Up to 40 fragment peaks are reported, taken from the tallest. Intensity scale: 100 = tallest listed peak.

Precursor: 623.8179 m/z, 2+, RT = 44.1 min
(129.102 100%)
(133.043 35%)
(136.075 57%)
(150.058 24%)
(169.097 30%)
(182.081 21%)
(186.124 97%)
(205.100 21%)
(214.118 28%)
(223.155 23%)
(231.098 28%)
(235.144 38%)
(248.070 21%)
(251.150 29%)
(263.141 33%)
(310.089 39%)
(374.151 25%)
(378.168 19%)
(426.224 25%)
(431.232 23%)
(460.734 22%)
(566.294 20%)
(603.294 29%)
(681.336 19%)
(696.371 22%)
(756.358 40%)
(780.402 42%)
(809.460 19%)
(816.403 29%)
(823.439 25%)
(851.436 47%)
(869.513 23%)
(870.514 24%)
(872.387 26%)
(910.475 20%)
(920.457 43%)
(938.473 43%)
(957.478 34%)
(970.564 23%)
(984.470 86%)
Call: NVC[+57.0215]VSKQPAIM
Est. probability: 99%
Runners-up: none found
Elemental formula: C52H91N15O16S2 | Theoretical neutral mass: 1245.6210 Da | Precursor error: +0.2 ppm | Backbone bonds with an ion: 5 of 10 | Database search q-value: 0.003 | Cleavage: one end was not made by the enzyme | Residues whose order the peaks leave open: N1-V2, V4-Q7, P8-A9
Fragment annotation: 133.043 C(cam) immonium, 150.058 y1, 186.124 a2, 214.118 b2, 263.141 y2, 374.151 b3, 431.232 y4, 816.403 b7

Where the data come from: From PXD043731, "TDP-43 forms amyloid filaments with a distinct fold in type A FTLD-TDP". Species of origin: Homo sapiens. Proteins were subjected to digestion with chymotrypsin. The spectra come from Orbitrap Eclipse, and fragmentation was by HCD.